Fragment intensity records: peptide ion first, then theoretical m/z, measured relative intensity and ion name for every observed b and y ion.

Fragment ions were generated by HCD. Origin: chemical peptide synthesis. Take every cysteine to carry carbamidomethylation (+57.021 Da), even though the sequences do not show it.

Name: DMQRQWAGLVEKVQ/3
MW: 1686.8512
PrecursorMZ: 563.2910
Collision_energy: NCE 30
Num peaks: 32
147.076 16 y1
246.145 16 y2
247.075 12 b2
301.679 19 y5++
330.150 5 b5++
358.221 9 y6++
374.240 38 y3
375.133 3 b3
386.732 1 y7++
422.250 1 y8++
423.190 26 b6++
458.708 36 b7++
487.219 29 b8++
503.282 85 y4
531.234 13 b4
543.761 10 b9++
593.295 1 b10++
602.351 100 y5
657.370 11 y11++
659.293 47 b5
715.435 14 y6
721.399 19 y12++
771.398 5 b13++
772.456 76 y7
843.493 15 y8
845.372 27 b6
916.409 25 b7
973.431 56 b8
1029.573 1 y9
1086.515 18 b9
1185.583 1 b10
1314.626 1 b11

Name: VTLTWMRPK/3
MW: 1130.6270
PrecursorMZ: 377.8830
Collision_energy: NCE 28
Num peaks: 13
147.113 20 y1
201.123 12 b2
244.166 23 y2
359.197 13 y5++
400.267 13 y3
409.721 29 y6++
415.255 35 b4
466.263 11 y7++
516.787 11 y8++
531.307 60 y4
717.386 77 y5
818.434 100 y6
931.518 2 y7

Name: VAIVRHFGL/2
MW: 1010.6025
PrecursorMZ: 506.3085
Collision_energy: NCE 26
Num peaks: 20
132.102 7 y1
171.113 49 b2
189.123 10 y2
284.197 20 b3
336.192 20 y3
338.716 10 b6++
364.714 12 y6++
412.250 43 b7++
421.256 100 y7++
440.761 37 b8++
456.774 99 y8++
473.251 6 y4
539.366 18 b5
629.352 36 y5
676.425 70 b6
728.420 86 y6
823.494 7 b7
841.504 91 y7
880.515 3 b8
912.541 51 y8

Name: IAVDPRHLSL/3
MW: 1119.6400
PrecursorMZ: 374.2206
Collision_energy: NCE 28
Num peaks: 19
110.071 2 imm(H)
132.102 16 y1
185.128 52 b2
219.134 40 y2
284.197 6 b3
332.218 2 y3
361.719 100 y6++
395.222 9 b7++
399.224 13 b4
419.233 7 y7++
468.767 10 y8++
469.277 7 y4
495.280 5 b9++
496.277 1 b5
625.378 6 y5
652.378 1 b6
722.431 59 y6
789.437 7 b7
837.458 10 y7

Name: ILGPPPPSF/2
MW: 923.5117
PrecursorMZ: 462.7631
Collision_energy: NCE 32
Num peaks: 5
166.086 31 y1
227.175 26 b2
253.118 8 y2
544.277 13 y5
698.351 100 y7

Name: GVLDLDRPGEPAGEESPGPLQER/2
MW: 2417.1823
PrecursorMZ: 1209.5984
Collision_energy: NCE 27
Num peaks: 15
175.119 13 y1
769.420 11 b7
796.431 7 y7
883.463 21 y8
903.442 100 y17++
960.956 4 y18++
1012.506 11 y9
1017.498 62 y19++
1052.537 24 b10
1181.088 2 y22++
1366.660 19 y13
1406.691 6 b14
1535.734 12 b15
1622.766 4 b16
1649.777 9 y16

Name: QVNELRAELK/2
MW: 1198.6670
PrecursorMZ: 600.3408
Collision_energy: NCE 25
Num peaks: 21
147.113 51 y1
228.134 25 b2
260.197 100 y2
342.177 2 b3
365.235 3 y6++
389.239 6 y3
460.277 6 y4
470.746 9 b8++
471.220 5 b4
486.777 14 y8++
527.288 18 b9++
536.311 11 y9++
616.378 10 y5
729.462 16 y6
740.405 4 b6
811.442 4 b7
858.504 11 y7
940.485 79 b8
972.547 70 y8
1053.569 35 b9
1071.616 10 y9

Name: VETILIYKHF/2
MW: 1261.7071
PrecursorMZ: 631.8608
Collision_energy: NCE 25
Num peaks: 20
166.086 21 y1
229.118 68 b2
303.145 44 y2
330.166 56 b3
410.739 7 y6++
431.240 14 y3
443.250 21 b4
467.281 6 y7++
517.805 78 y8++
549.321 20 b9++
556.334 24 b5
582.327 28 y9++
594.303 52 y4
669.418 8 b6
707.388 67 y5
820.472 100 y6
832.482 3 b7
933.556 33 y7
1034.603 75 y8
1163.646 9 y9

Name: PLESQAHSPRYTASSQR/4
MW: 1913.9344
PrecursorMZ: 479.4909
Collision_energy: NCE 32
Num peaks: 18
175.119 34 y1
211.144 17 b2
340.187 8 b3
390.210 8 y3
430.550 25 y11+++
454.229 11 y12+++
480.241 77 b13+++
525.926 25 y14+++
533.275 73 y9++
555.277 10 b5
568.940 77 y15+++
576.791 100 y10++
606.634 53 y16+++
645.321 71 y11++
680.839 74 y12++
744.869 25 y13++
788.385 82 y14++
852.906 19 y15++

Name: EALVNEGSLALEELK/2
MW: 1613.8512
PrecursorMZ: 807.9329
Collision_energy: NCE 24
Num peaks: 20
147.113 10 y1
201.087 40 b2
260.197 10 y2
314.171 62 b3
389.239 12 y3
413.239 19 b4
518.282 19 y4
527.282 9 b5
601.817 7 y11++
631.366 11 y5
651.351 12 y12++
656.325 9 b6
702.403 24 y6
707.893 11 y13++
815.487 11 y7
902.519 11 y8
959.541 70 y9
1088.583 31 y10
1202.626 100 y11
1301.695 34 y12

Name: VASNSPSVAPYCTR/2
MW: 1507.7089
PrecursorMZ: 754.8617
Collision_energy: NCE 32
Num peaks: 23
171.113 12 b2
175.119 2 y1
258.145 5 b3
276.167 2 y2
372.188 3 b4
436.197 2 y3
459.220 8 b5
525.755 13 y9++
556.273 1 b6
569.271 2 y10++
599.261 2 y4
643.305 2 b7
696.313 60 y5
742.373 1 b8
767.350 47 y6
813.410 1 b9
866.419 11 y7
953.451 14 y8
1050.504 100 y9
1137.536 18 y10
1251.579 5 y11
1338.611 6 y12
1409.648 1 y13

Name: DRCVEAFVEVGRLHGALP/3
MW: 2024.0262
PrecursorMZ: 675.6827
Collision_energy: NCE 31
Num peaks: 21
116.071 92 y1
229.155 23 y2
366.161 6 b6++
439.695 13 b7++
553.750 4 b9++
660.277 9 b5
709.846 18 b12++
731.314 30 b6
766.388 25 b13++
820.479 19 y8
834.917 24 b14++
863.428 13 b15++
878.383 42 b7
898.947 100 b16++
919.547 9 y9
955.489 62 b17++
955.507 62 y17++
977.451 12 b8
1048.590 9 y10
1106.494 15 b9
1147.658 4 y11